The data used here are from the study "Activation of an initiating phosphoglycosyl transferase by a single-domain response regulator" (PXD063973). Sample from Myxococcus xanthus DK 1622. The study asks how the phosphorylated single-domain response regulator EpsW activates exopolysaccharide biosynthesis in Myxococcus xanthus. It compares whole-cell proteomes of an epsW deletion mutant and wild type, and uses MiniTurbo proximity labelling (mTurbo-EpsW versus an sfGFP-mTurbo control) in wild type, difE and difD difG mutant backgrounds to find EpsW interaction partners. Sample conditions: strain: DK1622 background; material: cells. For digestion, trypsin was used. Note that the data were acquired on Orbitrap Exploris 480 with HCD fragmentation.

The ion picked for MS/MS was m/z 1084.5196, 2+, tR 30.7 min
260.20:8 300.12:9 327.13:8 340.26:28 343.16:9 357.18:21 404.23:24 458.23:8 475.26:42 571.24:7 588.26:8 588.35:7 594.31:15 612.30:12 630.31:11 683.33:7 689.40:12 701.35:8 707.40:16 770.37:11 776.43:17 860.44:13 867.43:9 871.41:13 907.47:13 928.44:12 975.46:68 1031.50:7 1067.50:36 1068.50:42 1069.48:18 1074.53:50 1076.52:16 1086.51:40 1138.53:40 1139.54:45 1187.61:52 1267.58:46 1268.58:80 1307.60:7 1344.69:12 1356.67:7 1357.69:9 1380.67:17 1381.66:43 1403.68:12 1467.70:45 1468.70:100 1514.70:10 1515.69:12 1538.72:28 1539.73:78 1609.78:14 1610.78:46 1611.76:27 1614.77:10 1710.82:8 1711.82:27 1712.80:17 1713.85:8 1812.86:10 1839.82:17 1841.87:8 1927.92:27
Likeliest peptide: IQDTTAASLEAC(+57.02)MSTIAGTAR [0.99]
Mass error: -0.1 ppm
Matched intensity: 35%
Bonds covered: 15 of 20
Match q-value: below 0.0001
Precursor neutral mass: 2167.025 Da
Stretches of unproven order: I1-D3, G18-R21
Peaks accounted for:
  1267.58 y12
  1467.70 y14
  1139.54 y11+i
  475.26 y5
  1068.50 y10+i
  1138.53 y11
  1067.50 y10
  1538.72 y15
  404.23 y4
  357.18 b3
  1380.67 y13
  776.43 y8
  1609.78 y16
  907.47 y9
  612.30 b6-18
  689.40 y7
  770.37 b8-18
  630.31 b6
  701.35 b7
  458.23 b4
  1710.82 y17
  588.35 y6
  683.33 b7-18